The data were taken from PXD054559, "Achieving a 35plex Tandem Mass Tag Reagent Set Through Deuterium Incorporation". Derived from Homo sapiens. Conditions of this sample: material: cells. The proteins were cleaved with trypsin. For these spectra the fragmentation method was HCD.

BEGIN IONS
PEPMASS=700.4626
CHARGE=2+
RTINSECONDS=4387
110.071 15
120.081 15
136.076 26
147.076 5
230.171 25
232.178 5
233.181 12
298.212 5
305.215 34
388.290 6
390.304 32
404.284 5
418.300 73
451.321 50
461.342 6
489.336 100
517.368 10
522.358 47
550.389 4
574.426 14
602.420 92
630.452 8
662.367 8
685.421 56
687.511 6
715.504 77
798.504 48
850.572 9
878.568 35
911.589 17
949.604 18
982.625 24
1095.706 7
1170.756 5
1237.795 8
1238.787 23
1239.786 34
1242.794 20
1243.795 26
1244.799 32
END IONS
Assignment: (tmtpro)-LAILYAK(tmtpro), 99%
Modified residues: a TMTpro tag on the N-terminus and a TMTpro tag on K7; Elemental formula: C55[13C]14H116N10[15N]4O15; Monoisotopic mass: 1398.9096 Da; Matched intensity: 74%; Bonds covered: 6 of 6; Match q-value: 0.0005; Observed mass: 1398.911 Da; Residues whose order the peaks leave open: none
Peak annotations: 489.34 is b2 | 602.42 is b3 | 715.50 is b4 | 418.30 is b1 | 685.42 is y3 | 451.32 is y1 | 798.50 is y4 | 522.36 is y2 | 878.57 is b5 | 305.22 is tag ion | 390.30 is a1 | 136.08 is Y immonium | 982.63 is y6 | 949.60 is b6 | 911.59 is y5 | 574.43 is a3 | 850.57 is a5 | 687.51 is a4 | 461.34 is a2 | 298.21 is int AIL